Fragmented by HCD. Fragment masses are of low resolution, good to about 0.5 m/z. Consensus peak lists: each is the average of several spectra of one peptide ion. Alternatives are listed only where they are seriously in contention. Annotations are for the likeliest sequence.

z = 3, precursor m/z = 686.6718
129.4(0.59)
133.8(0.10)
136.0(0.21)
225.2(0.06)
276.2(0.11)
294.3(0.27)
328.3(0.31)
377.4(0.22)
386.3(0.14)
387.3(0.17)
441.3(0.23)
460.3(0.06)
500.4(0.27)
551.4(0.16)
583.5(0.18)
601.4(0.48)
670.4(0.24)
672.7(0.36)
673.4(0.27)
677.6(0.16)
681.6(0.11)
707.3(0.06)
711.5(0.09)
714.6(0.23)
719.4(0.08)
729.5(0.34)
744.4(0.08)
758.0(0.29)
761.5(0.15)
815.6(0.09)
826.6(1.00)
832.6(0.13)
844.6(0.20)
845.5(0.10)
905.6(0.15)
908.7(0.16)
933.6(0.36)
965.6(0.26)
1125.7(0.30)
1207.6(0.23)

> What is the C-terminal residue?
The residue is lysine (K).

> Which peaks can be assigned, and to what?
y2 +FK = 294.3, y6 = 714.6, y8 +GH = 908.7, y9 +G = 965.6, y10 +C[+57.0215] = 1125.7, b3 +RTE = 387.3, b4 +I = 500.4, b6 +TC[+57.0215] = 761.5, b8 +TA = 933.6, b11 +C[+57.0215]GG = 1207.6, b12^2 +H = 672.7, b14^2 +LG = 758.0, b15^2 +H = 826.6, b15^3 = 551.4, y2-18 = 276.2, b6-17 = 744.4, b7-18 = 844.6, a8 = 905.6, b5-18 or y5-18 = 583.5, y5 or b5 = 601.4, y13^2 or b13^2 = 729.5

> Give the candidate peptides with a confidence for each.
RTEITC[+57.0215]TAC[+57.0215]GGHLGHIFK [99%]